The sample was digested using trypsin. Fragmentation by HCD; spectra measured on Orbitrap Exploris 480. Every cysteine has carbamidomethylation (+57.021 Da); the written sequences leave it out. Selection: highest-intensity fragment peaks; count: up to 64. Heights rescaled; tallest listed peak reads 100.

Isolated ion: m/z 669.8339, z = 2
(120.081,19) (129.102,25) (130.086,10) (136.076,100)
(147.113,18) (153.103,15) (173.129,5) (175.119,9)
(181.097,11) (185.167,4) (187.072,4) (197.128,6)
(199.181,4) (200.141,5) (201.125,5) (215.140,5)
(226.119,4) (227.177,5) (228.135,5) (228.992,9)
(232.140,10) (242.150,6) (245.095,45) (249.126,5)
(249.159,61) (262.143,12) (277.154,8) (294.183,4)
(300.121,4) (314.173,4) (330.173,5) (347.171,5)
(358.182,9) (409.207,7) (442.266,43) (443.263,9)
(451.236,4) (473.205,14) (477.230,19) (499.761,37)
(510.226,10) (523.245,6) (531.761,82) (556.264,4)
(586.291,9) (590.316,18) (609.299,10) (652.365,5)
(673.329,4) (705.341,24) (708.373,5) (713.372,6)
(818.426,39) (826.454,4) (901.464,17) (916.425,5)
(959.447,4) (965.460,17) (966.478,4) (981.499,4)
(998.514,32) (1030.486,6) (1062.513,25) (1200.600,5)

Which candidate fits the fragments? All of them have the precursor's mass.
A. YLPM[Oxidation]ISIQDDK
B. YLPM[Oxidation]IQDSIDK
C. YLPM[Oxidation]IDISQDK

Which one? C, YLPM[Oxidation]IDISQDK. Matched b and y ions stand at 8 for A, 8 for B and 10 for C.

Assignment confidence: 99%
Ion assignments: 136.076 is Imm-Y | 531.761 is y9++ | 249.159 is a2 | 245.095 is internal PM[Oxidation] | 818.426 is y7 | 499.761 is y9-CH4SO++ | 998.514 is y9-CH4SO | 1062.513 is y9 | 129.102 is y1-H2O | 705.341 is y6 | 477.230 is y4 | 590.316 is y5 | 147.113 is y1 | 965.460 is y8 | 901.464 is y8-CH4SO | 473.205 is internal PM[Oxidation]ID | 262.143 is y2 | 130.086 is y1-NH3 | 586.291 is internal PM[Oxidation]IDI | 358.182 is internal LPM[Oxidation] | 277.154 is b2 | 523.245 is y9-NH3++ | 173.129 is internal IS-CO | 201.125 is internal IS